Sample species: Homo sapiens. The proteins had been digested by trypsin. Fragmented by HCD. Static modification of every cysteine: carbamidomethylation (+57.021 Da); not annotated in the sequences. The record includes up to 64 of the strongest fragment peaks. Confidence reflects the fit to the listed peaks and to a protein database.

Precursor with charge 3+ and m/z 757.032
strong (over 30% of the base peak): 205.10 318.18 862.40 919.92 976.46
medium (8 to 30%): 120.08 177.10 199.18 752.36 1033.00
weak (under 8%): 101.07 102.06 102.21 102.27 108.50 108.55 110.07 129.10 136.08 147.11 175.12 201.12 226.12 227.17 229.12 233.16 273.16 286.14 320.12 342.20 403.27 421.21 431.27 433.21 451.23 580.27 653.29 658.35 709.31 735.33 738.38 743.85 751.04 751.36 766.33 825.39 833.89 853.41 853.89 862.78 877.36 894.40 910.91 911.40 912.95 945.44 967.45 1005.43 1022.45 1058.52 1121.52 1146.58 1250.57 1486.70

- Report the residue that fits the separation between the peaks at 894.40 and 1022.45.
  The distance between the peaks is 128.05, which fits the residue mass of glutamine (Q), 128.06.

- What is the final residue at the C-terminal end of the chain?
  Arginine [R].

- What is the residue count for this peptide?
  19 residues.

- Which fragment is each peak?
  175.12	y1 +R
451.23	y3 +FE
226.12	y3^2
580.27	y4 +E
709.31	y5 +E
766.33	y6 +G
894.40	y7 +Q
1022.45	y8 +Q
1121.52	y9 +V
1250.57	y10 +E
752.36	y12^2 +PR
833.89	y13^2 +Y
862.40	y14^2 +G
919.92	y15^2 +D
976.46	y16^2 +I
1033.00	y17^2 +L
205.10	b2 +GF
318.18	b3 +L
431.27	b4 +I
877.36	y7-NH3
1005.43	y8-NH3
1486.70	y12-NH3
743.85	y12-NH3^2
853.89	y14-NH3^2
910.91	y15-H2O^2
911.40	y15-NH3^2
967.45	y16-H2O^2
177.10	a2
403.27	a4
751.36	p-NH3^3
199.18	internal LI-CO
201.12	internal ID-CO
227.17	internal LI
229.12	internal ID
286.14	internal IDG
342.20	internal LID
101.07	Imm-Q
102.06	Imm-E
120.08	Imm-F
136.08	Imm-Y

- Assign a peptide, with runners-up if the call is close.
  GFLIDGYPREVQQGEEFER
Estimated confidence: 0.99

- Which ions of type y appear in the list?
  y1, y3, y4, y5, y6, y7, y8, y9, y10, y12, y13, y14, y15, y16 and y17.

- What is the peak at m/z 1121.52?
  What appears at m/z 1121.52 is y9, namely the last 9 residues (VQQGEEFER), charge 1+.

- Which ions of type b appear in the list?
  b2, b3 and b4.

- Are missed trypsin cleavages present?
  1, C-terminal to R9.